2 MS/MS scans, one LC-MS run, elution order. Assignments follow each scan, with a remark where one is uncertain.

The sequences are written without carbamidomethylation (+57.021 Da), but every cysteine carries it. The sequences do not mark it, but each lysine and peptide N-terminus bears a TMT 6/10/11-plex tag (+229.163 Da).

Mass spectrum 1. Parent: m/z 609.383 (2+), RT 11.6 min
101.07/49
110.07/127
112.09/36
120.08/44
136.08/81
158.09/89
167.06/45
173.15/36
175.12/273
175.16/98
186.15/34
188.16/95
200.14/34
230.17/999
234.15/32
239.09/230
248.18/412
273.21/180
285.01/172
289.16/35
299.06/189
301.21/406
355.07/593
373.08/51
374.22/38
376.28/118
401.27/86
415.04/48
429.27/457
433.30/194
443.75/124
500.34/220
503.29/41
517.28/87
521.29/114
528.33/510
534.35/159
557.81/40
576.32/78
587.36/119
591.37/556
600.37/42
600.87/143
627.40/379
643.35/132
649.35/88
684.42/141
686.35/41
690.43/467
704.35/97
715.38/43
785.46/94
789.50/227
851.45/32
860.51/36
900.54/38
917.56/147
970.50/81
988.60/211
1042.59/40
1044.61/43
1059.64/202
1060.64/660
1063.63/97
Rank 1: none found

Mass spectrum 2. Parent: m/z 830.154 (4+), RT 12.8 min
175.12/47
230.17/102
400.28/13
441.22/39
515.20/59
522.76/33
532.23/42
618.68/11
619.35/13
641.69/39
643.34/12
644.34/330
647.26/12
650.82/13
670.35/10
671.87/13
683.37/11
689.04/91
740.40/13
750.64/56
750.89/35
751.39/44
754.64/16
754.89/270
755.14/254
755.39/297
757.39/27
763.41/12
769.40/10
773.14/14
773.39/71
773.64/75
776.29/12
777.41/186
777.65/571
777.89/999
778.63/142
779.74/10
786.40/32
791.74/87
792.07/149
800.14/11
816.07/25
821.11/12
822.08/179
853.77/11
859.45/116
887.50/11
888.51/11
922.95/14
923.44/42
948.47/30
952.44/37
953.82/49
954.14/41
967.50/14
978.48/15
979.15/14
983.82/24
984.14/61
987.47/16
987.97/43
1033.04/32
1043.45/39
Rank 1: unknown

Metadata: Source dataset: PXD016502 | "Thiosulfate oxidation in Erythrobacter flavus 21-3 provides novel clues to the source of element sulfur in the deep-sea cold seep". The sample analysed here came from Qipengyuania flava. Experimental condition: strain: 21-3; genome: CP032228; material: cells; genotype: wild type; medium: 2216E marine broth in artificial seawater. enzyme=trypsin. Spectra were acquired by HCD fragmentation; the instrument was Q Exactive Plus.